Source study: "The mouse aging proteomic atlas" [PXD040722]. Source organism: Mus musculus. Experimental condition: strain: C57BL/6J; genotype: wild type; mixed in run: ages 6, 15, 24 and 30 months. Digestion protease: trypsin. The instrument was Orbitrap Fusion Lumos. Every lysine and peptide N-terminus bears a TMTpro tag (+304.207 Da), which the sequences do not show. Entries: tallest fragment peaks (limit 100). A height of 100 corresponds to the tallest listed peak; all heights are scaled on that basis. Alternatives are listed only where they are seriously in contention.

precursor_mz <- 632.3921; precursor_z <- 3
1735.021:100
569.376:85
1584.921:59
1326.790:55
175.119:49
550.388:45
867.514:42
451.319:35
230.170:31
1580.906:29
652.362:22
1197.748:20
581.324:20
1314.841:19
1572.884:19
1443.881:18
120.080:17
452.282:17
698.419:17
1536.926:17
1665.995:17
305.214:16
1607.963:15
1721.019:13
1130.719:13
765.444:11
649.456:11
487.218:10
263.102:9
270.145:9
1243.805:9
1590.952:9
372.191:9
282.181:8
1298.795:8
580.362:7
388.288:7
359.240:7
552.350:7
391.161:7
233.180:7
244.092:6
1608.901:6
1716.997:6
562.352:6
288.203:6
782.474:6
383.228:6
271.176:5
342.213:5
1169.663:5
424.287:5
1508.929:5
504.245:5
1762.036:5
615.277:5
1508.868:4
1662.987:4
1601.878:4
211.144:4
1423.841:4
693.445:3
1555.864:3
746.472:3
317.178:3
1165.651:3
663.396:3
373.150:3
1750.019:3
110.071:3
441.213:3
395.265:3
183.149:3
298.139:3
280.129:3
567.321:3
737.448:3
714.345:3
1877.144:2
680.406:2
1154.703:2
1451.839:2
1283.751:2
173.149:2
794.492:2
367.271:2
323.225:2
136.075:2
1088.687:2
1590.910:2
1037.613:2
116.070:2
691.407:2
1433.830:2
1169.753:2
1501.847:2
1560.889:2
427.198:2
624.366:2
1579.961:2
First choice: FEALKEPLAIR
Confidence in the match: confident, 99%
PTMs: only the fixed ones
Explained intensity: 45%
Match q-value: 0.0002
Protein: Spectrin alpha chain, erythrocytic 1 (Spta1, P08032)
Protein's organism: Mus musculus
Order taken from the database: none
Fragment annotation: y1 at 175.12; y2 at 288.20; y3 at 359.24; y5 at 569.38; y6 at 698.42; y7 at 1130.72; y8 at 1243.81; y9 at 1314.84; y10 at 1443.88; b1 at 452.28; b2 at 581.32; b3 at 652.36; b4 at 765.44; b5 at 1197.75; b6 at 1326.79; b7 at 1423.84; b8 at 1536.93; b9 at 1607.96; y2-NH3 at 271.18; y3-NH3 at 342.21; y5-NH3 at 552.35; y6-H2O at 680.41; a1 at 424.29; a3 at 624.37; a4 at 737.45; a5 at 1169.75; a6 at 1298.80; a8 at 1508.93; a9 at 1579.96; PL-CO internal at 183.15; PL internal at 211.14; PLA internal at 282.18; PLAI internal at 395.27; KE internal at 562.35; EALK internal at 746.47; imm F at 120.08; tag ion at 305.21